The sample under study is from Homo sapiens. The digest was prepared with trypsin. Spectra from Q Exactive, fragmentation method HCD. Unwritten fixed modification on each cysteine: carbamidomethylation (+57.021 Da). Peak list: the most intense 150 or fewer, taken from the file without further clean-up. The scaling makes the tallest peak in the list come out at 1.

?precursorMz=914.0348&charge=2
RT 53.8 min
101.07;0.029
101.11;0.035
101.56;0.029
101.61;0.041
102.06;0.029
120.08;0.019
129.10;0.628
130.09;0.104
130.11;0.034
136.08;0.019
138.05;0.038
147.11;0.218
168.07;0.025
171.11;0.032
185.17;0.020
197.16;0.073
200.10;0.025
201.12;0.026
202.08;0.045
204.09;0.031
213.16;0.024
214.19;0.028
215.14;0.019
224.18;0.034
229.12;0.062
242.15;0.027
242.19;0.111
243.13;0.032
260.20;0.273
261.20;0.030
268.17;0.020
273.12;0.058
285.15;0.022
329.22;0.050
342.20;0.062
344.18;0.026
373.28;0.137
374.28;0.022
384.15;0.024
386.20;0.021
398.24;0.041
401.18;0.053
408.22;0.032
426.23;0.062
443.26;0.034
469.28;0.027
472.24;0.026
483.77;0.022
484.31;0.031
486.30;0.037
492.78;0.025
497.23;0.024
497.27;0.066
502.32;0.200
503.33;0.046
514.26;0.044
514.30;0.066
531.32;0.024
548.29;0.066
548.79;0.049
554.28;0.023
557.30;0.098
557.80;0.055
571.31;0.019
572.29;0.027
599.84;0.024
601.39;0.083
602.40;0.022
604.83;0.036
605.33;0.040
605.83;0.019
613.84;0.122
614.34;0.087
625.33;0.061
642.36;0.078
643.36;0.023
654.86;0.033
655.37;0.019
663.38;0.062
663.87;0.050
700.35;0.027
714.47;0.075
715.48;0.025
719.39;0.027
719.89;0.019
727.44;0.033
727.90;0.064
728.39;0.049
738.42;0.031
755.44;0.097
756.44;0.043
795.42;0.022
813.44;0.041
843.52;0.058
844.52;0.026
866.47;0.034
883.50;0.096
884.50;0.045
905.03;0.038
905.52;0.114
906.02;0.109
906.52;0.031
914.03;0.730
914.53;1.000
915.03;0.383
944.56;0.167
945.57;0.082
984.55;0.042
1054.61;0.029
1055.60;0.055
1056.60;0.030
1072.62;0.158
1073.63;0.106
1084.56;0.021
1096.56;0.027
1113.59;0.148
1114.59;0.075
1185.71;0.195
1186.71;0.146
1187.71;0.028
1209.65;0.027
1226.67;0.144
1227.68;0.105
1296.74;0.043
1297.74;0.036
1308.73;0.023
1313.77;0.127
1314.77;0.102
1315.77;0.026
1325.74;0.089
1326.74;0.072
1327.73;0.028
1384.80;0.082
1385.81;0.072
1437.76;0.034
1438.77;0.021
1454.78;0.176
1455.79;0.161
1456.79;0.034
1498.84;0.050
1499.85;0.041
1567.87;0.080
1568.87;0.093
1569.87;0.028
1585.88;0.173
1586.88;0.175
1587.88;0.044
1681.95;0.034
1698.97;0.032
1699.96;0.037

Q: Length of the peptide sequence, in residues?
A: Residues: 16.

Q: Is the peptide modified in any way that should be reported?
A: Negative.

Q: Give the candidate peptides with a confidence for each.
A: KISNAQLQTELVEILK - high, 99%

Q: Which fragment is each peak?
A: 914.53 [parent^2+ M+1], 914.03 [parent^2+], 129.10 [y_1-18], 915.03 [parent^2+ M+2], 260.20 [y_2], 147.11 [y_1], 502.32 [y_4], 1185.71 [y_10], 1454.78 [b_13], 1586.88 [y_14 M+1], 1585.88 [y_14], 944.56 [y_8], 1455.79 [b_13 M+1], 1072.62 [y_9], 1113.59 [b_10], 1186.71 [y_10 M+1], 1226.67 [b_11], 373.28 [y_3], 1313.77 [y_11], 613.84 [b_11^2+], 905.52 [parent-17^2+], 242.19 [b_2], 906.02 [parent-17^2+ M+1], 1073.63 [y_9 M+1], 1227.68 [b_11 M+1], 130.09 [y_1-17], 1314.77 [y_11 M+1], 557.30 [b_10^2+], 755.44 [b_7], 883.50 [b_8], 1568.87 [b_14 M+1], 1325.74 [b_12], 614.34 [b_11^2+ M+1], 601.39 [y_5], 1384.80 [y_12], 945.57 [y_8 M+1], 1567.87 [b_14], 642.36 [b_6], 1114.59 [b_10 M+1], 714.47 [y_6], 1326.74 [b_12 M+1], 1385.81 [y_12 M+1], 497.27 [b_5-17], 514.30 [b_5], 548.29 [b_10-18^2+], 727.90 [b_13^2+], 663.38 [b_12^2+], 229.12 [internal VE], 342.20 [internal ELV], 426.23 [b_4-17], 625.33 [b_6-17], 843.52 [y_7], 273.12 [internal SNA], 1055.60 [y_9-17], 557.80 [b_10^2+ M+1], 401.18 [internal SNAQ], 1498.84 [y_13], 329.22 [b_3], 663.87 [b_12^2+ M+1], 728.39 [b_13^2+ M+1], 548.79 [b_10-18^2+ M+1], 503.33 [y_4 M+1], 884.50 [b_8 M+1], 202.08 [internal SN], 1587.88 [y_14 M+2], 756.44 [b_7 M+1], 1296.74 [y_11-17], 984.55 [b_9], 1499.85 [y_13 M+1], 605.33 [b_11-17^2+], 905.03 [parent-18^2+], 486.30 [a_5], 1699.96 [y_15 M+1], 604.83 [b_11-18^2+], 1297.74 [a_12], 101.11 [a_1], 130.11 [y_1-18 M+1], 1681.95 [y_15-17], 1456.79 [b_13 M+2], 224.18 [b_2-18], 443.26 [b_4], 1437.76 [b_13-17], 866.47 [b_8-17], 727.44 [a_7], 654.86 [b_12-17^2+], 1698.97 [y_15], 243.13 [internal EL], 738.42 [b_7-17], 906.52 [parent-17^2+ M+2], 484.31 [y_4-18], 1056.60 [y_9-17 M+1], 261.20 [y_2 M+1], 101.07 [Imm-Q], 102.06 [Imm-E], 1054.61 [y_9-18], 1187.71 [y_10 M+2], 214.19 [a_2], 1569.87 [b_14 M+2], 242.15 [internal QL], 1209.65 [b_11-17], 1096.56 [b_10-17], 472.24 [internal LQTE], 844.52 [y_7 M+1], 344.18 [internal TEL], 201.12 [internal IS], 1315.77 [y_11 M+2], 715.48 [y_6 M+1], 200.10 [internal AQ], 492.78 [b_9^2+], 213.16 [internal LV], 643.36 [b_6 M+1], 602.40 [y_5 M+1], 483.77 [b_9-18^2+], 374.28 [y_3 M+1], 386.20 [internal ISNA], 1438.77 [b_13-17 M+1], 185.17 [internal LV-28], 215.14 [internal EL-28], 605.83 [b_11-17^2+ M+1], 655.37 [b_12-17^2+ M+1]

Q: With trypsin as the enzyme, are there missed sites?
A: Yes: after K1 (1 in all).

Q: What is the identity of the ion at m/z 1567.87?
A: m/z 1567.87 corresponds to b_14, i.e. the first 14 residues (KISNAQLQTELVEI), charge 1+.